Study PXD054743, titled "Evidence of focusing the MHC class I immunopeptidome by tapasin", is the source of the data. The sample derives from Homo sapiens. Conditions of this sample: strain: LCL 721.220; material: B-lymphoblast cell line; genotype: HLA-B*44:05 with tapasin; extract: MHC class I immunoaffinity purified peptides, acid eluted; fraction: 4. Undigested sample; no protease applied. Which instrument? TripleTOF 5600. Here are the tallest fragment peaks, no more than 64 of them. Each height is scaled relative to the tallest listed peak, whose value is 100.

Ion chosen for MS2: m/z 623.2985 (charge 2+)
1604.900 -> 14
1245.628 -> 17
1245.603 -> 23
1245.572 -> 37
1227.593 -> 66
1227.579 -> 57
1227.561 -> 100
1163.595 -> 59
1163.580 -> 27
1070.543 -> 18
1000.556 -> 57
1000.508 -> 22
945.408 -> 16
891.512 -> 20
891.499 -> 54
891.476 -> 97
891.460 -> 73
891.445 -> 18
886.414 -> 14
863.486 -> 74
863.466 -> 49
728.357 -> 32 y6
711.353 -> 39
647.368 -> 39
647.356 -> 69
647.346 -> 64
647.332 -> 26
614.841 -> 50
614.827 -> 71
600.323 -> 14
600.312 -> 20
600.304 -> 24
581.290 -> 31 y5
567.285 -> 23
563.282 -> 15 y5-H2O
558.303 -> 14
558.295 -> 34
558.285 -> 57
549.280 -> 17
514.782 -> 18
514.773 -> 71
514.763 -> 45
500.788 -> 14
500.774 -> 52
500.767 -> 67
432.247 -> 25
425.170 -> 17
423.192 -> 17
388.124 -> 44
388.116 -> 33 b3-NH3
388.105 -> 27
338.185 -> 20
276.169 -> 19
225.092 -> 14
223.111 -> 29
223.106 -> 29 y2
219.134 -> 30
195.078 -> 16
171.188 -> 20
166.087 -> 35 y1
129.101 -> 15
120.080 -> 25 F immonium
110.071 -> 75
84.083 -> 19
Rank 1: QEM[Oxidation]LFKETGF (90%)
Mods: oxidation on M3
Calculated monoisotopic mass: 1244.5747 Da
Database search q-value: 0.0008
Order not fixed by the main ion series: Q1-L4, K6-T8